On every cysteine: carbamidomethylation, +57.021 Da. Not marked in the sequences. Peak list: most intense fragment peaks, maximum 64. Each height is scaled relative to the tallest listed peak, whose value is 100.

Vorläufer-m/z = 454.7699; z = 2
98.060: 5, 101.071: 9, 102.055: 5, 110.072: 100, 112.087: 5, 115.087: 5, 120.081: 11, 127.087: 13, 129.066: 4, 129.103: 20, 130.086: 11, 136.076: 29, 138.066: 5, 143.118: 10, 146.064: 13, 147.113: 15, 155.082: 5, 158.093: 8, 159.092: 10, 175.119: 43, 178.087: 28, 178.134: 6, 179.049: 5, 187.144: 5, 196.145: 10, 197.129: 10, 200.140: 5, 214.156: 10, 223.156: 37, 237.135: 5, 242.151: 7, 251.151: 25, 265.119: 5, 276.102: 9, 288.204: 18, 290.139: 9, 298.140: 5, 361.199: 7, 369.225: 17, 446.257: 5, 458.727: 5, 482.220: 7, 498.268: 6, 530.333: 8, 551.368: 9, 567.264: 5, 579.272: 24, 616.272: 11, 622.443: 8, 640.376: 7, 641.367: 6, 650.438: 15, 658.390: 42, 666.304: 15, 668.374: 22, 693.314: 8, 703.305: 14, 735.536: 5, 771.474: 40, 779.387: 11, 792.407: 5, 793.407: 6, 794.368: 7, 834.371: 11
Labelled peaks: {"y1+": 175.12, "y2+": 288.20, "y4+": 530.33, "y5+": 658.39, "y6+": 771.47, "b2+": 251.15, "y1-NH3+": 158.09, "y5-H2O+": 640.38, "y5-NH3+": 641.37, "b3-H2O+": 361.20, "a2+": 223.16, "parent-NH3++": 446.26, "int. LQ-CO": 214.16, "int. LQ": 242.15, "immonium Q": 101.07, "immonium E": 102.06, "immonium H": 110.07, "immonium R-NH3": 112.09}
Best match: HLQLELR
Reliability: high, 99%
Error: +1.4 ppm | Intensity explained: 45% | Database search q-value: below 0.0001 | Residues whose order the peaks leave open: L4-E5
Probable co-eluting peptide: NM(+15.99)SVHLSPCFR/3 at m/z 455.21, with y3+ 482.22, y4+ 579.27, y5+ 666.30, y6+ 779.39

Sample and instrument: The sample comes from Bombyx mori. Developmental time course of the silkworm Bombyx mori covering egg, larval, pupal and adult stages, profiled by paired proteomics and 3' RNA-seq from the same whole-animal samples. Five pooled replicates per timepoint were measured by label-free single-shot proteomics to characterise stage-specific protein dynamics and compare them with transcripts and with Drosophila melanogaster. Sample details: material: whole animal; time: pupa, day 3 post-pupation; stage: pupa. The sample was digested using trypsin. Fragmentation by HCD; spectra measured on Orbitrap Exploris 480.